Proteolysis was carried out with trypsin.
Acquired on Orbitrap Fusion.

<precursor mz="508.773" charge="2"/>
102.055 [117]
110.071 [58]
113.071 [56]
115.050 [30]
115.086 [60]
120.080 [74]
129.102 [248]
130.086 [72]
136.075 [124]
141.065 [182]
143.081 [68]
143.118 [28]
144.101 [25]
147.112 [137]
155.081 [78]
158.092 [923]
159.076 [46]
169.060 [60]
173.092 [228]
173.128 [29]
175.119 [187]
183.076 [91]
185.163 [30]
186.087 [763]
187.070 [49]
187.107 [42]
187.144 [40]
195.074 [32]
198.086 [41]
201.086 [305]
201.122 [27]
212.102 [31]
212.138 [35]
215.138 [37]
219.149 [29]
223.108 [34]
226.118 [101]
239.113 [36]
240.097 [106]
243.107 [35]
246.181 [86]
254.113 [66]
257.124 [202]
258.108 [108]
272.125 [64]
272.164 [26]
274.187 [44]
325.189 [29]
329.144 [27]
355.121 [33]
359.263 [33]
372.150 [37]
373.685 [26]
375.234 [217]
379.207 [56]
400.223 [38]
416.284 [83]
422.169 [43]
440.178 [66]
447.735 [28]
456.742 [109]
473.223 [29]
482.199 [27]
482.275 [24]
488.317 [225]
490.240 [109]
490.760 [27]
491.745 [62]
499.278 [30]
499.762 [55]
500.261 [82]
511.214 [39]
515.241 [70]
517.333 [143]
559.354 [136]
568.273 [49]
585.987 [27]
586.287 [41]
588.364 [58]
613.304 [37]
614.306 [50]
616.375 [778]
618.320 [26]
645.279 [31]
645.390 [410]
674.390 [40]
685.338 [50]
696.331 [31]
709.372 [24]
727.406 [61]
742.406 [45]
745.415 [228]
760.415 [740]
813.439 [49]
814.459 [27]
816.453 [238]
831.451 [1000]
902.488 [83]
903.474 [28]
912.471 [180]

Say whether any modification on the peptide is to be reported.
No, none.

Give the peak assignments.
- y1 +K, 147.112
- y2 +V, 246.181
- y3 +L, 359.263
- y4 +G, 416.284
- y5 +T, 517.333
- y6 +A, 588.364
- y7 +G, 645.390
- y8 +D, 760.415
- y9 +A, 831.451
- y10 +A, 902.488
- b2 +NA, 186.087
- b3 +A, 257.124
- b4 +D, 372.150
- y1-H2O, 129.102
- y1-NH3, 130.086
- y8-H2O, 742.406
- y9-H2O, 813.439
- b2-NH3, 169.060
- b3-H2O, 239.113
- b3-NH3, 240.097
- b4-NH3, 355.121
- b6-H2O, 482.199
- a2, 158.092
- p-H2O 2+, 499.762
- p-NH3 2+, 500.261
- int(AA-CO), 115.086
- int(TG-H2O), 141.065
- int(AA), 143.081
- int(AT-H2O), 155.081
- int(TG), 159.076
- int(AT), 173.092
- int(AD), 187.070
- int(AAD), 258.108

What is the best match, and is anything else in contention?
NAADGATGLVK
Estimated probability: 99%
Likely also present: EAAEGAITVR [z=2] - y1 175.119, b2 201.086, b3 272.125, y2 274.187, y3 375.234, y4 488.317, y5 559.354, y6 616.375, y7 745.415, y8 816.453